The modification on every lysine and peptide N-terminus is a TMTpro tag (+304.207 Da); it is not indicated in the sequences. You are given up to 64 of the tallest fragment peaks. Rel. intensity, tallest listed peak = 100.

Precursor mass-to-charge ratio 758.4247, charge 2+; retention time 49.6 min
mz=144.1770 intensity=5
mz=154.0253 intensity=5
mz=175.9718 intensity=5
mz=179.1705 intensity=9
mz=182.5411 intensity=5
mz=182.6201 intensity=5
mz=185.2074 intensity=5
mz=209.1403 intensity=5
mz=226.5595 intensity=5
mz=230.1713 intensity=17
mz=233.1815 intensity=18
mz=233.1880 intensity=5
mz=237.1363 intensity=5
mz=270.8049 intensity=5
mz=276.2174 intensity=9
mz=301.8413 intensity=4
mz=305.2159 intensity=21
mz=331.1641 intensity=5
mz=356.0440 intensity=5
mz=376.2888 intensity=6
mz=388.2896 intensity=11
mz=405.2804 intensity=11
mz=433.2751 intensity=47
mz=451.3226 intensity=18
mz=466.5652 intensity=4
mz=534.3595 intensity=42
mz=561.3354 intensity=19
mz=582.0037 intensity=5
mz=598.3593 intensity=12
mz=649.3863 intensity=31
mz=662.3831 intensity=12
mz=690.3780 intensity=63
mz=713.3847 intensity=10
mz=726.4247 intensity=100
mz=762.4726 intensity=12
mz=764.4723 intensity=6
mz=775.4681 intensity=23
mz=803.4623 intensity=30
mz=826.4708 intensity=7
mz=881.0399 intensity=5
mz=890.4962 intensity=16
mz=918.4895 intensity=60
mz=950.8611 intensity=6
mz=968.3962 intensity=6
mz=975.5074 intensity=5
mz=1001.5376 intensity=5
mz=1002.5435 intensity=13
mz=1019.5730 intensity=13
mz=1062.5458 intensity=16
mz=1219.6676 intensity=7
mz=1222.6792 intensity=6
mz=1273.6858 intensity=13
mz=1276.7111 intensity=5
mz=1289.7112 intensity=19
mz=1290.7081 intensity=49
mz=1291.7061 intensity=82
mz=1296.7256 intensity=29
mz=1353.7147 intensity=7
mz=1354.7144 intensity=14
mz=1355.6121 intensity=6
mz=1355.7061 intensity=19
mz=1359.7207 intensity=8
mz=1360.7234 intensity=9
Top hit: QQEIDM[+15.9949]K (near certain, 99%)
Molecular formula: C52[13C]14H112N12[15N]4O21S
Precursor error: +5.8 ppm
Intensity explained: 53%
Source protein: Unconventional myosin-VI (Myo6, Q64331)
Location: 1136-1142
Measured neutral mass: 1514.835 Da
Order taken from the database: none
Identified fragments:
mz=144.1770 intensity=5 ann=unassigned
mz=154.0253 intensity=5 ann=unassigned
mz=175.9718 intensity=5 ann=unassigned
mz=179.1705 intensity=9 ann=unassigned
mz=182.5411 intensity=5 ann=unassigned
mz=182.6201 intensity=5 ann=unassigned
mz=185.2074 intensity=5 ann=unassigned
mz=209.1403 intensity=5 ann=unassigned
mz=226.5595 intensity=5 ann=unassigned
mz=230.1713 intensity=17 ann=unassigned
mz=233.1815 intensity=18 ann=unassigned
mz=233.1880 intensity=5 ann=unassigned
mz=237.1363 intensity=5 ann=unassigned
mz=270.8049 intensity=5 ann=unassigned
mz=276.2174 intensity=9 ann=unassigned
mz=301.8413 intensity=4 ann=unassigned
mz=305.2159 intensity=21 ann=intact tag
mz=331.1641 intensity=5 ann=unassigned
mz=356.0440 intensity=5 ann=unassigned
mz=376.2888 intensity=6 ann=unassigned
mz=388.2896 intensity=11 ann=unassigned
mz=405.2804 intensity=11 ann=a1
mz=433.2751 intensity=47 ann=b1
mz=451.3226 intensity=18 ann=y1
mz=466.5652 intensity=4 ann=unassigned
mz=534.3595 intensity=42 ann=y2-CH4SO
mz=561.3354 intensity=19 ann=b2
mz=582.0037 intensity=5 ann=unassigned
mz=598.3593 intensity=12 ann=y2
mz=649.3863 intensity=31 ann=y3-CH4SO
mz=662.3831 intensity=12 ann=a3
mz=690.3780 intensity=63 ann=b3
mz=713.3847 intensity=10 ann=y3
mz=726.4247 intensity=100 ann=prec-CH4SO++
mz=762.4726 intensity=12 ann=y4-CH4SO
mz=764.4723 intensity=6 ann=unassigned
mz=775.4681 intensity=23 ann=a4
mz=803.4623 intensity=30 ann=b4
mz=826.4708 intensity=7 ann=y4
mz=881.0399 intensity=5 ann=unassigned
mz=890.4962 intensity=16 ann=a5
mz=918.4895 intensity=60 ann=b5
mz=950.8611 intensity=6 ann=unassigned
mz=968.3962 intensity=6 ann=unassigned
mz=975.5074 intensity=5 ann=unassigned
mz=1001.5376 intensity=5 ann=unassigned
mz=1002.5435 intensity=13 ann=unassigned
mz=1019.5730 intensity=13 ann=y6-CH4SO
mz=1062.5458 intensity=16 ann=unassigned
mz=1219.6676 intensity=7 ann=unassigned
mz=1222.6792 intensity=6 ann=unassigned
mz=1273.6858 intensity=13 ann=unassigned
mz=1276.7111 intensity=5 ann=unassigned
mz=1289.7112 intensity=19 ann=unassigned
mz=1290.7081 intensity=49 ann=unassigned
mz=1291.7061 intensity=82 ann=unassigned
mz=1296.7256 intensity=29 ann=unassigned
mz=1353.7147 intensity=7 ann=unassigned
mz=1354.7144 intensity=14 ann=unassigned
mz=1355.6121 intensity=6 ann=unassigned
mz=1355.7061 intensity=19 ann=unassigned
mz=1359.7207 intensity=8 ann=unassigned
mz=1360.7234 intensity=9 ann=unassigned

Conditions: Species of origin: Mus musculus. Sample conditions: run type: fraction series; material: hippocampus; fraction: 34. The protease here was trypsin. The measurements used Orbitrap Exploris 480 as the mass spectrometer and HCD for fragmentation.